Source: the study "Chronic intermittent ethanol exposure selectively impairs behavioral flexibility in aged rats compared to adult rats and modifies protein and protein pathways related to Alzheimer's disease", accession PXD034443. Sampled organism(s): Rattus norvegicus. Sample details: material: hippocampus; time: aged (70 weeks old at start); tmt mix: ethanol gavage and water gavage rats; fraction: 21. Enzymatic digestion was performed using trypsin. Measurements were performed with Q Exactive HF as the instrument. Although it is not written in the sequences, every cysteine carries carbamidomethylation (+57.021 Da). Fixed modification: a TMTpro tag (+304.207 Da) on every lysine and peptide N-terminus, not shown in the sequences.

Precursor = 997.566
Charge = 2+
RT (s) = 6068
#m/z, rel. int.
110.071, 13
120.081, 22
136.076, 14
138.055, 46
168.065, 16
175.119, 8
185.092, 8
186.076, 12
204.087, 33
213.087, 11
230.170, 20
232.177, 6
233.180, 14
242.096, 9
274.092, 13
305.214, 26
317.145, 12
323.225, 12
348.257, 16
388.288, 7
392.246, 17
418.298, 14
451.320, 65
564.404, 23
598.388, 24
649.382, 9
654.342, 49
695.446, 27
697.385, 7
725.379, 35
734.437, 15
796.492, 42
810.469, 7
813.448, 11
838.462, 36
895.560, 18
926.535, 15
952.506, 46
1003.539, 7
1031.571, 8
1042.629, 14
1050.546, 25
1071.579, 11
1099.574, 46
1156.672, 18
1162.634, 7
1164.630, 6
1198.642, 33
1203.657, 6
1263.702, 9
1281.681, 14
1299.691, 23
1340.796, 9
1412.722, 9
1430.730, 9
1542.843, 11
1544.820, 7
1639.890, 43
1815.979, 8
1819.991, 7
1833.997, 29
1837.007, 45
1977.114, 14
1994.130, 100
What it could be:
1. SFDALNFVTMLK: 0.99
Modifications: only the fixed ones; Formula: C80[13C]14H150N16[15N]4O24S; Bonds covered: 10 of 11; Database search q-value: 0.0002; Protein match: 3'-5' RNA helicase YTHDC2 (Ythdc2, A0A8I5ZKH1); Location: 717-728; Observed mass: 1993.117 Da
Matched peaks: [(451.320, "y1"), (564.404, "y2"), (695.446, "y3"), (796.492, "y4"), (895.560, "y5"), (1042.629, "y6"), (1156.672, "y7"), (1340.796, "y9"), (392.246, "b1"), (654.342, "b3"), (725.379, "b4"), (838.462, "b5"), (952.506, "b6"), (1099.574, "b7"), (1198.642, "b8"), (1299.691, "b9"), (1430.730, "b10"), (1281.681, "b9-H2O"), (1412.722, "b10-H2O"), (697.385, "a4"), (810.469, "a5"), (1071.579, "a7"), (1994.130, "precursor"), (120.081, "imm F"), (305.214, "intact tag")]